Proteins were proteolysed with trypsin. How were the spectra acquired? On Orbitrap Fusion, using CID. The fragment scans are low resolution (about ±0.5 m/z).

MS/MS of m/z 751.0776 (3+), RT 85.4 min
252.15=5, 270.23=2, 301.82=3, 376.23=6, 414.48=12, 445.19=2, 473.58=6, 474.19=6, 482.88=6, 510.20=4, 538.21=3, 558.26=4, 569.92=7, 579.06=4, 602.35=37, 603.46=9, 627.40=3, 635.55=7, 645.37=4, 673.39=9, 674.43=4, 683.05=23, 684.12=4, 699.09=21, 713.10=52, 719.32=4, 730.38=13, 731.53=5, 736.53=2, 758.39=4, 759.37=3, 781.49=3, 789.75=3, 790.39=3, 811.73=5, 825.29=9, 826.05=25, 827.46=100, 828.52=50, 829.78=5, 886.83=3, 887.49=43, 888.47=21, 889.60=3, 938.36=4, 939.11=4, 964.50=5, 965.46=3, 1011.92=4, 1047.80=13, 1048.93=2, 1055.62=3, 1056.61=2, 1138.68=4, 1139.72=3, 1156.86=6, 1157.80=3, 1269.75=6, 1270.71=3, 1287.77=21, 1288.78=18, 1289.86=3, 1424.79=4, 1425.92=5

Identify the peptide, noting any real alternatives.
[TMT6plex]-GASLSIEPATMHPGAPEK[TMT6plex]
P(correct): 0.99
Runners-up: nothing close

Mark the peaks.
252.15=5 ?, 270.23=2 ?, 301.82=3 y3++, 376.23=6 y1, 414.48=12 y6++, 445.19=2 b3, 473.58=6 ?, 474.19=6 ?, 482.88=6 y7++, 510.20=4 ?, 538.21=3 ?, 558.26=4 b4, 569.92=7 b10-H2O++, 579.06=4 ?, 602.35=37 y3, 603.46=9 y3 iso1, 627.40=3 b5-H2O, 635.55=7 ?, 645.37=4 b5, 673.39=9 y4, 674.43=4 y4 iso1, 683.05=23 y11++, 684.12=4 ?, 699.09=21 ?, 713.10=52 b12++, 719.32=4 ?, 730.38=13 y5, 731.53=5 y5 iso1, 736.53=2 ?, 758.39=4 b6, 759.37=3 ?, 781.49=3 ?, 789.75=3 ?, 790.39=3 ?, 811.73=5 ?, 825.29=9 b15++, 826.05=25 ?, 827.46=100 y6, 828.52=50 y6 iso1, 829.78=5 ?, 886.83=3 ?, 887.49=43 b7, 888.47=21 b7 iso1, 889.60=3 ?, 938.36=4 ?, 939.11=4 ?, 964.50=5 y7, 965.46=3 y7 iso1, 1011.92=4 ?, 1047.80=13 ?, 1048.93=2 ?, 1055.62=3 b9, 1056.61=2 b9 iso1, 1138.68=4 b10-H2O, 1139.72=3 b10-H2O iso1, 1156.86=6 ?, 1157.80=3 ?, 1269.75=6 ?, 1270.71=3 ?, 1287.77=21 b11, 1288.78=18 b11 iso1, 1289.86=3 ?, 1424.79=4 b12, 1425.92=5 ?

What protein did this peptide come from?
Plant auxin-responsive GH3 (PAPYR_1798, A0ABQ8UVT7), residues 601 to 618.